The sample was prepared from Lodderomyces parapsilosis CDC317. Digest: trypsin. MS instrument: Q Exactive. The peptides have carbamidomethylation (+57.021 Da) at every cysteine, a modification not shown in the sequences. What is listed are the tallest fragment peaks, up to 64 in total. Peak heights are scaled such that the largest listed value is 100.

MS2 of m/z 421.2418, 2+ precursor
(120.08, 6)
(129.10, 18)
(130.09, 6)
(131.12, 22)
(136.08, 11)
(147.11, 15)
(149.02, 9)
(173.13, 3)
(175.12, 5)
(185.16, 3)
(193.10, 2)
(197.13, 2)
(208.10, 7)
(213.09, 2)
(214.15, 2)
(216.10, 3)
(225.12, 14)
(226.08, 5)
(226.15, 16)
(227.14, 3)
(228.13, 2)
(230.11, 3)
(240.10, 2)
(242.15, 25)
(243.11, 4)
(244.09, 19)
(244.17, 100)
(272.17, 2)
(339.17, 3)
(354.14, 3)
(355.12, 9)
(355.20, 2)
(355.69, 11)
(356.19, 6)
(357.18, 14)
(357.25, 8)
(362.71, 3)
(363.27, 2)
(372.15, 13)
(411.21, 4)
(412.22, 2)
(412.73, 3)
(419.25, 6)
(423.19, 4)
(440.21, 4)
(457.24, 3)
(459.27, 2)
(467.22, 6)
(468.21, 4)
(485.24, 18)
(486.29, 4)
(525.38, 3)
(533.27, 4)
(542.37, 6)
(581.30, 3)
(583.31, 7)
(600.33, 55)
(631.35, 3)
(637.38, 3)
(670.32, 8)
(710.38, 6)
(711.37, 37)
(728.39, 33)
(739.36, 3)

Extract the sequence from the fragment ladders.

The neutral mass of the precursor (m/z 421.2418, 2+) is 840.469 Da.

Beginning at water plus a proton (19.018), read the y ions from the C-terminus:
y1 147.11: +128.09 = K
y2 244.17: +97.06 = P
y3 357.25: +113.08 = L/I
y4 486.29: +129.04 = E
y5 600.33: +114.04 = N
y6 728.39: +128.06 = Q
Interval from the last y ion to the full peptide (MH+): 113.09 = L/I

Reading the b ions from the N-terminus, with a proton (1.007) as the start:
b2 242.15: +241.14 = a mass that would fit L/I + Q
b3 356.19: +114.04 = N
b4 485.24: +129.05 = E
Delta mass, final b ion to full peptide (MH+ minus water): 338.23 = a stretch that the mass alone does not identify

Answer: the peptide is LQNEIPK, with calculated mass 840.471 Da. The masses do not tell L from I, so that choice is not read from the ladders.

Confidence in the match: 98%
Peak assignments: y1-H2O = 129.10, y1-NH3 = 130.09, y1 = 147.11, a2 = 214.15, NE-CO internal = 216.10, b2-NH3 = 225.12, NE-H2O internal = 226.08, y2-H2O = 226.15, y2-NH3 = 227.14, b2 = 242.15, QN internal = 243.11, NE internal = 244.09, y2 = 244.17, b3-NH3 = 339.17, QNE-H2O internal = 354.14, y6-H2O++ = 355.69, b3 = 356.19, NEI internal = 357.18, y3 = 357.25, QNE internal = 372.15, precursor-NH3++ = 412.73, a4 = 457.24, b4-H2O = 467.22, b4-NH3 = 468.21, b4 = 485.24, y4 = 486.29, b5-NH3 = 581.30, y5-NH3 = 583.31, y5 = 600.33, y6-H2O = 710.38, y6-NH3 = 711.37, y6 = 728.39